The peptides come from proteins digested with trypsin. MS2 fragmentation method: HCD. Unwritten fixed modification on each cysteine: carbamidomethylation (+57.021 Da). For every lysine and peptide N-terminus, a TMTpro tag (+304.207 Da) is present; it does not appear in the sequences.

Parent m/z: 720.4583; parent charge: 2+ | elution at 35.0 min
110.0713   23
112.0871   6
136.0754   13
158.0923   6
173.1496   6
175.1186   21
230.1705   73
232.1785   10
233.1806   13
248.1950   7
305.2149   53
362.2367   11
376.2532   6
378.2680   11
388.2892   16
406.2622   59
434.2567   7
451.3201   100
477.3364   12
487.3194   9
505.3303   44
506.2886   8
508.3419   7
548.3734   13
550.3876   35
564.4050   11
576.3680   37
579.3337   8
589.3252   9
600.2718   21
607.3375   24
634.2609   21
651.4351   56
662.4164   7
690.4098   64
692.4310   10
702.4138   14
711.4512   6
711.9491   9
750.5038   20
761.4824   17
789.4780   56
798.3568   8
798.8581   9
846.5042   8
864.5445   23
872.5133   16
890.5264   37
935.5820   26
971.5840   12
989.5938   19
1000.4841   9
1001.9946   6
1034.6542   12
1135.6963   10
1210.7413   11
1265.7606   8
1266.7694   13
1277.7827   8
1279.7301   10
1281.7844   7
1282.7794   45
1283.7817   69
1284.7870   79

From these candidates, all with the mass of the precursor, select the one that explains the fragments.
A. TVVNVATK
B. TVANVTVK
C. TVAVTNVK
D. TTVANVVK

B
Matching b and y ions: 6 for A, 14 for B, 10 for C and 6 for D.

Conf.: firm
Fragment matches: 451.3201 (y1), 550.3876 (y2), 651.4351 (y3), 750.5038 (y4), 864.5445 (y5), 935.5820 (y6), 1034.6542 (y7), 406.2622 (b1), 505.3303 (b2), 576.3680 (b3), 690.4098 (b4), 789.4780 (b5), 890.5264 (b6), 989.5938 (b7), 487.3194 (b2-H2O), 872.5133 (b6-H2O), 971.5840 (b7-H2O), 378.2680 (a1), 477.3364 (a2), 548.3734 (a3), 662.4164 (a4), 761.4824 (a5), 711.4512 (precursor-H2O++), 711.9491 (precursor-NH3++), 305.2149 (intact tag)